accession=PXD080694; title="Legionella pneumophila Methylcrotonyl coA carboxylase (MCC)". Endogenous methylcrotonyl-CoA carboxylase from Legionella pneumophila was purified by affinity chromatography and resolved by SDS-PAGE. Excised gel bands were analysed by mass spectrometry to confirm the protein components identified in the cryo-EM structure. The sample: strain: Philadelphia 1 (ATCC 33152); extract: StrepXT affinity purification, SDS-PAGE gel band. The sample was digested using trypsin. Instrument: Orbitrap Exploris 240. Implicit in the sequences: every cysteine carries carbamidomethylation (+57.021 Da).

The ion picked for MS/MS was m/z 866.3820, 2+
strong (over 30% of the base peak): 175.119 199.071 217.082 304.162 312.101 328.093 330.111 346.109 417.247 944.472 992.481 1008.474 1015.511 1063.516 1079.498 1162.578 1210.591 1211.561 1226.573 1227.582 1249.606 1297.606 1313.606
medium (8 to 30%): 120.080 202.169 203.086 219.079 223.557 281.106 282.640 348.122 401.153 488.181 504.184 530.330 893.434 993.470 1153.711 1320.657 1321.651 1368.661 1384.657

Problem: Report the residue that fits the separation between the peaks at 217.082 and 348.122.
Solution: With a residue mass of 131.040, methionine (M) matches the gap of 131.040.

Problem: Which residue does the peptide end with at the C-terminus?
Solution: Arginine, R.

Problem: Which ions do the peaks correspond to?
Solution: y1 +R (175.119), y2 +E (304.162), y3 +I (417.247), y4 +I (530.330), y7 +DTM[Oxidation] (893.434), y8 +D (1008.474), y9 +A (1079.498), y10 +F (1226.573), y11 +S (1313.606), y12 +A (1384.657), b2 +ES (217.082), b3 +M (348.122), y8-CH4SO (944.472), y9-CH4SO (1015.511), y10-CH4SO (1162.578), y11-CH4SO (1249.606), b2-H2O (199.071), b3-H2O (330.111), b4-H2O (401.153), b5-H2O (488.181), int MA (203.086), int SM (219.079), F immonium (120.080), y10 13C (1227.582)

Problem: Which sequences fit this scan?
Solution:
1. ESMASFADDTM[Oxidation]IIER	0.99

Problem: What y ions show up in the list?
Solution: y1, y2, y3, y4, y7, y8, y9, y10, y11 and y12.

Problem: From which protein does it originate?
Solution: Biotin carboxylase (lpg1829, Q5ZUG9, Legionella pneumophila), residues 210 to 224.

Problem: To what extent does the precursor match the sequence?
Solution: The error is +0.2 ppm, given a calculated m/z of 866.3818.